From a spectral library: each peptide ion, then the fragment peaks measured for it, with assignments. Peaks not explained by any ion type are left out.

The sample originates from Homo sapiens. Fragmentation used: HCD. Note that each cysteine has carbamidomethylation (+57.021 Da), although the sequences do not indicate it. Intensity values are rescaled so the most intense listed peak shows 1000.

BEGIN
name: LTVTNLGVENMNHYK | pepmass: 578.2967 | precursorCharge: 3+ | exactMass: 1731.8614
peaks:
129.103 (rel. 183) <y1-H2O>
136.076 (rel. 108) <imm Y>
147.114 (rel. 126) <y1>
173.129 (rel. 391) <TV-CO internal>
183.114 (rel. 128) <TV-H2O internal>
187.145 (rel. 766) <a2>
197.129 (rel. 326) <b2-H2O>
200.140 (rel. 207) <NL-CO internal>
201.124 (rel. 270) <TV internal>
215.140 (rel. 524) <b2>
216.099 (rel. 506) <TN internal>
228.135 (rel. 142) <NL internal>
296.198 (rel. 155) <b3-H2O>
297.157 (rel. 226) <VTN-H2O internal>
310.177 (rel. 196) <y2>
315.168 (rel. 250) <VTN internal>
329.184 (rel. 139) <TNL internal>
447.237 (rel. 190) <y3>
546.254 (rel. 156) <y9^2>
561.280 (rel. 202) <y4>
602.795 (rel. 201) <y10^2>
659.818 (rel. 132) <y11^2>
692.320 (rel. 130) <y5>
701.829 (rel. 152) <y12-NH3^2>
710.341 (rel. 372) <y12^2>
759.876 (rel. 145) <y13^2>
760.377 (rel. 160) <y13^2+i>
806.365 (rel. 358) <y6>
917.396 (rel. 154) <y7-H2O>
918.387 (rel. 186) <y7-NH3>
935.408 (rel. 670) <y7>
1034.477 (rel. 210) <y8>
1074.476 (rel. 193) <y9-NH3>
1091.499 (rel. 1000) <y9>
1204.584 (rel. 214) <y10>
1318.624 (rel. 109) <y11>
END
Conf.: confident

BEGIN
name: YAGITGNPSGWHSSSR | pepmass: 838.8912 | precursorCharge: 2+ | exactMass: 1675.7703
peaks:
136.076 (rel. 105) <imm Y>
175.119 (rel. 64) <y1>
207.113 (rel. 64) <a2>
235.108 (rel. 108) <b2>
292.129 (rel. 424) <b3>
343.197 (rel. 32) <AGIT internal>
349.184 (rel. 39) <y3>
377.217 (rel. 250) <a4>
405.212 (rel. 47) <b4>
436.218 (rel. 188) <y4>
500.733 (rel. 125) <y9^2>
506.261 (rel. 47) <b5>
573.275 (rel. 205) <y5>
636.792 (rel. 93) <y12^2>
637.295 (rel. 125) <y12^2+i>
660.304 (rel. 42) <b7-NH3>
677.332 (rel. 38) <b7>
721.844 (rel. 181) <y14^2>
757.354 (rel. 32) <y15^2>
759.366 (rel. 36) <y6>
816.372 (rel. 132) <y7>
830.378 (rel. 135) <precursor-NH3^2>
903.416 (rel. 94) <y8>
982.454 (rel. 35) <y9-H2O>
1000.460 (rel. 1000) <y9>
1114.503 (rel. 124) <y10>
1115.504 (rel. 127) <y10+i>
1171.522 (rel. 381) <y11>
1272.568 (rel. 620) <y12>
END
Conf.: confident

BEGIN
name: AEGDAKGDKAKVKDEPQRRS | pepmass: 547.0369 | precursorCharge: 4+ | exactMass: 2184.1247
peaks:
102.055 (rel. 328) <imm E>
173.092 (rel. 1000) <a2>
200.140 (rel. 104) <AK internal>
201.086 (rel. 453) <b2>
322.183 (rel. 522) <y5^2>
373.135 (rel. 102) <b4>
386.707 (rel. 832) <y6^2>
481.274 (rel. 123) <y12^3>
497.020 (rel. 105) <y18^4>
497.269 (rel. 137) <y18^4+i>
508.266 (rel. 123) <y8^2>
538.627 (rel. 302) <y14^3>
557.808 (rel. 117) <y9^2>
581.322 (rel. 107) <y15^3>
605.005 (rel. 323) <y16^3>
605.338 (rel. 492) <y16^3+i>
621.846 (rel. 120) <y10^2>
657.366 (rel. 133) <y11^2>
662.351 (rel. 847) <y18^3>
721.413 (rel. 89) <y12^2>
807.436 (rel. 415) <y14^2>
END
Conf.: confident